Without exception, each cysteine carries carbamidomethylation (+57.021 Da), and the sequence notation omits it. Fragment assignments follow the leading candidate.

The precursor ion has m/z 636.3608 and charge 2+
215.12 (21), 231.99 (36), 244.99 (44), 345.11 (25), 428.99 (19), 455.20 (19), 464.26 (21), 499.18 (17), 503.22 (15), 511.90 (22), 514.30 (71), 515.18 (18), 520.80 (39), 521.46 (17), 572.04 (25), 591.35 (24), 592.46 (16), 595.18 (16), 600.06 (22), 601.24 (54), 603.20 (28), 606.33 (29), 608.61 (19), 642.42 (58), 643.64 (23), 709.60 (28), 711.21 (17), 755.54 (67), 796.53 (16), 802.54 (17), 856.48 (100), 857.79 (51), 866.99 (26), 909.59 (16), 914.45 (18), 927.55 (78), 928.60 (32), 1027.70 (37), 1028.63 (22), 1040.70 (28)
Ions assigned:
  856.48 y7
  927.55 y8
  514.30 y4
  755.54 y6
  642.42 y5
  601.24 y10²⁺
  244.99 y2
  520.80 y9²⁺
  1027.70 b9
  231.99 b2
  928.60 y8 iso1
  1040.70 y9
  345.11 b3
  1028.63 b9 iso1
  464.26 y8²⁺
  428.99 y7²⁺
  515.18 y4 iso1
  914.45 b8
  499.18 b5-H2O
  909.59 y8-H2O
Sequence: ACIATLKRLPE, probability 99%
Mods: only the fixed ones
Chemical formula: C55H98N16O16S
Calculated mass: 1270.7067 Da
Precursor error: +0.2 ppm
Protein: Uncharacterized oxidoreductase C215.11c (SPBC215.11c, O94315)
Position in protein: 49-59
Protein's organism: Schizosaccharomyces pombe
Observed mass: 1270.707 Da
Residues the ladder does not order: P10-E11

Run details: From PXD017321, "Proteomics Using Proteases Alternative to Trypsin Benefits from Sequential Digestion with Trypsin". The biological material was derived from Schizosaccharomyces pombe OY26. Sample conditions: strain: oy26; material: whole cell lysate; extract: in-gel digest with GluC. Cleaved with Glu-C. Spectra were recorded on LTQ Orbitrap Elite using CID fragmentation. Fragment tolerance: 0.5 m/z.